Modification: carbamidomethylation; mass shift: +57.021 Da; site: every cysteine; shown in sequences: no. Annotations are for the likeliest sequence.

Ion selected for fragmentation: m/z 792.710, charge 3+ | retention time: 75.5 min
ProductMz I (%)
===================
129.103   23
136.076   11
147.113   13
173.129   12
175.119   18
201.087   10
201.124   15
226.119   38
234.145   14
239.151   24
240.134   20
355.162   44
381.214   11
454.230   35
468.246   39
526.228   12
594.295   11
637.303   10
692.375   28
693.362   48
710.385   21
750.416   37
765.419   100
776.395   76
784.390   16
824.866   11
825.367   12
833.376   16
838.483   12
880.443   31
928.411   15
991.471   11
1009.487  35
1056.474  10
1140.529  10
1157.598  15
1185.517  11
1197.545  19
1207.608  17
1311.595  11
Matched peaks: 765.419 [y7] | 693.362 [b6-NH3] | 355.162 [PQE internal] | 468.246 [y4] | 226.119 [PQ internal] | 1009.487 [y9] | 454.230 [PQEV internal] | 880.443 [y8] | 692.375 [b6-H2O] | 239.151 [b2-H2O] | 129.103 [y1-H2O] | 710.385 [b6] | 240.134 [b2-NH3] | 1197.545 [y11] | 833.376 [y15²⁺] | 201.124 [SI internal] | 234.145 [y2] | 147.113 [y1] | 825.367 [y15-NH3²⁺ iso1] | 526.228 [PQENG internal] | 173.129 [SI-CO internal] | 381.214 [y3] | 824.866 [y15-NH3²⁺] | 991.471 [y9-H2O] | 1311.595 [y12] | 594.295 [b5-NH3] | 1140.529 [y10]
Plausible peptides:
1. QKPQEVPQENGMEDPSISFSK via the M+1 peak [high, 90%]
PTMs: none
Calculated mass: 2374.1111 Da
Intensity explained: 72%
Protein match: Nucleolar protein 56 (NOP56, O00567)
Taxon: Homo sapiens
Observed mass: 2375.108 Da (M+1 peak)

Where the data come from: Sample origin: Homo sapiens. Recorded for this sample: run type: fraction series; strain: HEK293; material: cells; dose: 250 µg peptide; fraction: 02. Cleavage enzyme: trypsin. The fragments were produced by HCD.